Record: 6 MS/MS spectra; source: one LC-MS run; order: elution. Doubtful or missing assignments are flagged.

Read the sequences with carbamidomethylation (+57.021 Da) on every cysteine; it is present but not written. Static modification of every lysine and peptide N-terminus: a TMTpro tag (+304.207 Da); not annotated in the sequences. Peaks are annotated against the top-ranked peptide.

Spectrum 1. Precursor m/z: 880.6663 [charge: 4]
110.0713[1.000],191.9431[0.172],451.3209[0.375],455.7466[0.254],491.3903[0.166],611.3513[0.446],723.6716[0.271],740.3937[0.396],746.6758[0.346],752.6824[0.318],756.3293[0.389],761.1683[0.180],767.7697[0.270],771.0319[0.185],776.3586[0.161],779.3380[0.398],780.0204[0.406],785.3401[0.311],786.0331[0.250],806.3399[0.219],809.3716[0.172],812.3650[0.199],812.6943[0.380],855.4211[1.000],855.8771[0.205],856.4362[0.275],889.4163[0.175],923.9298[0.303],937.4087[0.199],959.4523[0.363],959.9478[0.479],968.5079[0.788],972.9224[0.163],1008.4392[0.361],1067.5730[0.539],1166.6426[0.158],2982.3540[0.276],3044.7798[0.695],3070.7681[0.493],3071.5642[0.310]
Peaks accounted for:
- 110.0713: H immonium
- 451.3209: y1
- 455.7466: b5-H3PO4²⁺
- 611.3513: y2
- 740.3937: y3
- 756.3293: b16³⁺
- 785.3401: b17³⁺
- 806.3399: b10²⁺
- 855.4211: y4
- 855.8771: b11²⁺
- 923.9298: b13-H3PO4²⁺
- 937.4087: b12²⁺
- 959.4523: b14-H3PO4²⁺
- 959.9478: b14-H3PO4²⁺ M+1
- 968.5079: y5
- 972.9224: b13²⁺
- 1067.5730: y6
- 1166.6426: y7
Sequence: NHRES(+79.97)NSNQCVYAAHNSVVIDECK
Probability correct: 95%
Not ruled out: none

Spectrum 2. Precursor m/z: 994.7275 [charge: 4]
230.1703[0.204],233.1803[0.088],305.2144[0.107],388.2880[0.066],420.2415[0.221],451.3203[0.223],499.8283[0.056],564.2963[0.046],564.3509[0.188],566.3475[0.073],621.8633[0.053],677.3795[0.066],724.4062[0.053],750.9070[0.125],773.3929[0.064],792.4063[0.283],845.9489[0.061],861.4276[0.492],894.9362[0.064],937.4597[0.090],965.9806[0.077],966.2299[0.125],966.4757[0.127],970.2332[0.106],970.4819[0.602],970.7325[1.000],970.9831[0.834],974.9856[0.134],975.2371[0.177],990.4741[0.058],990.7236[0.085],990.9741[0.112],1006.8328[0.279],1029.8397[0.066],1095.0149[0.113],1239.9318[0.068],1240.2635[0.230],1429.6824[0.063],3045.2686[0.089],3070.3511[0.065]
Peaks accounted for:
- 305.2144: cleaved tag
- 451.3203: y1
- 499.8283: y3²⁺
- 564.3509: y4²⁺
- 566.3475: y2
- 621.8633: y5²⁺
- 677.3795: y6-H2O²⁺
- 750.9070: y7²⁺
- 792.4063: int. DEKD
- 937.4597: y10²⁺
- 970.2332: parent-H3PO4⁴⁺
- 990.4741: parent-NH3⁴⁺
- 990.7236: parent-NH3⁴⁺ M+1
- 990.9741: parent-NH3⁴⁺ M+2
- 1006.8328: y18³⁺
- 1095.0149: y13²⁺
Sequence: NGSLDS(+79.97)PGKQDAEDEEDEEDEKDK
Probability correct: 75%
Not ruled out: NGS(+79.97)LDSPGKQDAEDEEDEEDEKDK [15%]
These differ only in where the modification sits.

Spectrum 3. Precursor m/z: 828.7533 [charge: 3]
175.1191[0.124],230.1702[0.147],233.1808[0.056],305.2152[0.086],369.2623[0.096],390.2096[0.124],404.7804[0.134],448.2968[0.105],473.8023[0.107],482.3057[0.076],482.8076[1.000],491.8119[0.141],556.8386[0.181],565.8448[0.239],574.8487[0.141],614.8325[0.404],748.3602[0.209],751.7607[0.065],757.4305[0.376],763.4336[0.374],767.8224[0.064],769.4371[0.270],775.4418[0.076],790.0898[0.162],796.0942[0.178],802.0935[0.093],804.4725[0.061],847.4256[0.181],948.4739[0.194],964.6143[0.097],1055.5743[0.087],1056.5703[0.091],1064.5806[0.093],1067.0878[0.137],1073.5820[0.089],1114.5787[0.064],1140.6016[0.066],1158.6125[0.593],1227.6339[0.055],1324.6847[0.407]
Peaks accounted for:
- 175.1191: y1
- 305.2152: cleaved tag
- 369.2623: b1²⁺
- 390.2096: y3
- 404.7804: b2²⁺
- 448.2968: b3²⁺
- 482.8076: b4-H3PO4²⁺
- 614.8325: b6-H3PO4²⁺
- 748.3602: y7
- 796.0942: parent-H3PO4³⁺
- 847.4256: y8
- 948.4739: y9
- 964.6143: b4-H3PO4
- 1140.6016: y11-H2O
- 1158.6125: y11
- 1227.6339: y12-H3PO4
- 1324.6847: y13-H3PO4
Sequence: KASS(+79.97)PS(+79.97)PLTVGTAESQR
Probability correct: 99%
Not ruled out: none

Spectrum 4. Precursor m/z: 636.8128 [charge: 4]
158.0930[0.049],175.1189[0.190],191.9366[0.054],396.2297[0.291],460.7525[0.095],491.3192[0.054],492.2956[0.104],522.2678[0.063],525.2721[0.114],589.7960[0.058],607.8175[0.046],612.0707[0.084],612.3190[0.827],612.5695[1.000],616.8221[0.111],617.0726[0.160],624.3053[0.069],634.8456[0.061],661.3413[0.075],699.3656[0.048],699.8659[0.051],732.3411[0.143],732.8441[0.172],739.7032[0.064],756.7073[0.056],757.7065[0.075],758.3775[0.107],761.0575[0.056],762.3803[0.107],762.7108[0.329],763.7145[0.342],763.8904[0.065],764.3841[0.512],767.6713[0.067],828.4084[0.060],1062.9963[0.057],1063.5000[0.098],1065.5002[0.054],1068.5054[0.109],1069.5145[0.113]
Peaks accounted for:
- 158.0930: y1-NH3
- 175.1189: y1
- 396.2297: y6²⁺
- 460.7525: y7²⁺
- 492.2956: b3²⁺
- 522.2678: y4
- 525.2721: y8²⁺
- 589.7960: y9²⁺
- 612.3190: parent-H3PO4⁴⁺
- 612.5695: parent-H3PO4⁴⁺ M+1
- 624.3053: y10-H3PO4²⁺
- 634.8456: b6-H3PO4²⁺
- 661.3413: y5-NH3
- 699.3656: b7-H3PO4²⁺
- 699.8659: b7-H3PO4²⁺ M+1
- 732.3411: y12-H3PO4²⁺
- 732.8441: y12-H3PO4²⁺ M+1
- 763.8904: b8-H3PO4²⁺
- 828.4084: b9-H3PO4²⁺
Sequence: MKDTDS(+79.97)EEEIREAFR
Probability correct: 95%
Not ruled out: none

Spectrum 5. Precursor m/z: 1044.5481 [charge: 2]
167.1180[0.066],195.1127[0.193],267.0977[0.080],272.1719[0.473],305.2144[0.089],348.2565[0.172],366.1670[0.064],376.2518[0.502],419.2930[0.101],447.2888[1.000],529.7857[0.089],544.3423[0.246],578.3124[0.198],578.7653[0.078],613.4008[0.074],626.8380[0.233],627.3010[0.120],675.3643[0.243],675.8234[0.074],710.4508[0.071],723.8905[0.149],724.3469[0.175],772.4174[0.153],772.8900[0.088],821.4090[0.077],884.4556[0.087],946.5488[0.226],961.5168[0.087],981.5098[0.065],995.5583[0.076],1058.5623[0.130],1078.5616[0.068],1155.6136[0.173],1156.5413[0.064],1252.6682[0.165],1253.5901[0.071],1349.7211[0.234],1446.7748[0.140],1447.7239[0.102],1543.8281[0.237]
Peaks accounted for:
- 167.1180: int. PP-CO
- 195.1127: int. PP
- 272.1719: y2
- 305.2144: cleaved tag
- 348.2565: a1
- 376.2518: b1
- 419.2930: a2
- 447.2888: b2
- 529.7857: y10-H3PO4²⁺
- 544.3423: b3
- 578.3124: y11-H3PO4²⁺
- 578.7653: y10²⁺
- 626.8380: y12-H3PO4²⁺
- 627.3010: y11²⁺
- 675.3643: y13-H3PO4²⁺
- 675.8234: y12²⁺
- 723.8905: y14-H3PO4²⁺
- 724.3469: y13²⁺
- 772.4174: y15-H3PO4²⁺
- 772.8900: y14²⁺
- 821.4090: y15²⁺
- 961.5168: y9-H3PO4
- 995.5583: parent-H3PO4²⁺
- 1058.5623: y10-H3PO4
- 1155.6136: y11-H3PO4
- 1156.5413: y10
- 1252.6682: y12-H3PO4
- 1253.5901: y11
- 1349.7211: y13-H3PO4
- 1446.7748: y14-H3PO4
- 1447.7239: y13
- 1543.8281: y15-H3PO4
Sequence: AAPPPPPPPPPLESS(+79.97)PR
Probability correct: 90%
Not ruled out: AAPPPPPPPPPLES(+79.97)SPR [5%]
These differ only in where the modification sits.

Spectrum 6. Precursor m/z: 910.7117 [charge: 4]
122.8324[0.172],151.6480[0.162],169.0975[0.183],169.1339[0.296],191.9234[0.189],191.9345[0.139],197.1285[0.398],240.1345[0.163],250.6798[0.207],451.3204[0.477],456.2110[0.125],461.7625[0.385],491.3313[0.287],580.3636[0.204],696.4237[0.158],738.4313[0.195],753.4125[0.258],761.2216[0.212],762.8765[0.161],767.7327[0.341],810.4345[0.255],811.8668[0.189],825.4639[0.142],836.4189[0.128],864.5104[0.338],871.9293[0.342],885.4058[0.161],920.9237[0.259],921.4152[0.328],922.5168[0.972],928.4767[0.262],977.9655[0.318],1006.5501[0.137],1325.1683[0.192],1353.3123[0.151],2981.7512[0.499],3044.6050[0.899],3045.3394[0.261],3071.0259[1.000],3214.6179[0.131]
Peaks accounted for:
- 240.1345: int. PAA
- 451.3204: y1
- 456.2110: int. PAASE
- 461.7625: y6²⁺
- 580.3636: y2
- 738.4313: y4
- 762.8765: b11-H3PO4²⁺
- 811.8668: b11²⁺
- 825.4639: y5
- 836.4189: b12-H3PO4²⁺
- 871.9293: b13-H3PO4²⁺
- 885.4058: b12²⁺
- 920.9237: b13²⁺
- 922.5168: y6
- 928.4767: b14-H3PO4²⁺
Sequence: RRGS(+79.97)GS(+79.97)VDETLFALPAASEPVIPSSAEK
Probability correct: 45%
Not ruled out: RRGSGS(+79.97)VDET(+79.97)LFALPAASEPVIPSSAEK [25%]; RRGS(+79.97)GSVDET(+79.97)LFALPAASEPVIPSSAEK [20%]
These differ only in where the modification sits.

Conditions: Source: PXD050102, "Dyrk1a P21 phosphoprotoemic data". The sample was obtained from Mus musculus. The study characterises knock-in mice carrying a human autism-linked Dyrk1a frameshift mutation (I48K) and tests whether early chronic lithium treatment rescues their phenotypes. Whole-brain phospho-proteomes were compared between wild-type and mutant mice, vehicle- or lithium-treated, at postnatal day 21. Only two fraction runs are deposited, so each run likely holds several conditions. Experimental condition: material: whole brain; time: postnatal day 21; extract: phosphopeptide immunoaffinity enrichment. Protease: trypsin. Spectra from Orbitrap Fusion, fragmentation method HCD.